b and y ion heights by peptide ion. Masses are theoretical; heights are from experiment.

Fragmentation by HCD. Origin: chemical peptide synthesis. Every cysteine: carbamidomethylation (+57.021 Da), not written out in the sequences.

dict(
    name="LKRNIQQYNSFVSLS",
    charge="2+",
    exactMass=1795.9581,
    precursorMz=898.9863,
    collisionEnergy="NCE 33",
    data={219.134: (0.27, "y2+"), 306.166: (0.10, "y3+"), 398.287: (0.13, "b3+"), 512.330: (0.12, "b4+"), 522.801: (0.32, "b8++"), 579.823: (0.76, "b9++"), 623.339: (1.00, "b10++"), 625.414: (0.28, "b5+"), 696.873: (0.96, "b11++"), 746.407: (0.42, "b12++"), 753.473: (0.67, "b6+"), 789.923: (0.32, "b13++"), 881.532: (0.69, "b7+"), 1044.595: (0.42, "b8+"), 1158.638: (0.41, "b9+"), 1245.670: (0.39, "b10+"), 1392.738: (0.34, "b11+"), 1491.807: (0.13, "b12+")}
)

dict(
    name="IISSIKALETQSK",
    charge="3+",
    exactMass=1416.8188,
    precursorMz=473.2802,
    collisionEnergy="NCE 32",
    data={147.113: (0.07, "y1+"), 227.175: (0.19, "b2+"), 234.145: (0.22, "y2+"), 362.203: (0.05, "y3+"), 452.759: (0.28, "y8++"), 463.251: (0.22, "y4+"), 509.301: (0.09, "y9++"), 552.817: (0.12, "y10++"), 592.294: (0.19, "y5+"), 596.333: (1.00, "y11++"), 652.875: (0.32, "y12++"), 705.378: (0.34, "y6+"), 776.415: (0.78, "y7+"), 904.510: (0.40, "y8+"), 1017.594: (0.06, "y9+"), 1104.626: (0.03, "y10+")}
)

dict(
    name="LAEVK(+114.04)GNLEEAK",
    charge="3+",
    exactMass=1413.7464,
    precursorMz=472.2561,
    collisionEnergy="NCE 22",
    data={147.113: (0.25, "y1+"), 185.128: (0.53, "b2+"), 218.150: (0.07, "y2+"), 295.163: (0.04, "y5++"), 314.171: (0.13, "b3+"), 328.192: (0.07, "b5++"), 347.193: (0.08, "y3+"), 470.267: (0.05, "b8++"), 476.235: (0.25, "y4+"), 501.764: (0.34, "y8++"), 551.299: (0.32, "y9++"), 589.319: (0.17, "y5+"), 615.820: (0.55, "y10++"), 651.338: (1.00, "y11++"), 655.377: (0.06, "b5+"), 703.362: (0.05, "y6+"), 760.384: (0.39, "y7+")}
)

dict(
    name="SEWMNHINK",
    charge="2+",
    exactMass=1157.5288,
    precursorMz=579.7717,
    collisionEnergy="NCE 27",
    data={147.113: (0.14, "y1+"), 217.082: (0.45, "b2+"), 261.156: (0.31, "y2+"), 374.240: (0.12, "y3+"), 403.161: (0.25, "b3+"), 471.734: (1.00, "y7++"), 511.299: (0.15, "y4+"), 534.202: (0.03, "b4+"), 536.256: (0.11, "y8++"), 625.342: (0.35, "y5+"), 648.245: (0.02, "b5+"), 756.382: (0.48, "y6+"), 785.304: (0.11, "b6+"), 898.388: (0.12, "b7+"), 942.461: (0.61, "y7+"), 1012.431: (0.08, "b8+")}
)

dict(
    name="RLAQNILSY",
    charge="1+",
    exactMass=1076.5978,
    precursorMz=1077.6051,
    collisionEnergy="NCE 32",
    data={269.113: (0.10, "y2+"), 270.192: (0.29, "b2+"), 341.230: (0.40, "b3+"), 469.288: (0.60, "b4+"), 583.331: (0.79, "b5+"), 696.415: (0.48, "b6+"), 809.499: (0.69, "b7+"), 896.531: (1.00, "b8+")}
)

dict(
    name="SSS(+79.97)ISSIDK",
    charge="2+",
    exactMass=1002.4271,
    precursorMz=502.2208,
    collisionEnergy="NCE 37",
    data={147.113: (0.53, "y1+"), 175.071: (0.33, "b2+"), 262.140: (0.73, "y2+"), 275.148: (0.01, "y5++"), 342.070: (0.04, "b3+"), 375.224: (0.20, "y3+"), 462.256: (0.28, "y4+"), 549.288: (1.00, "y5+"), 662.372: (0.17, "y6+")}
)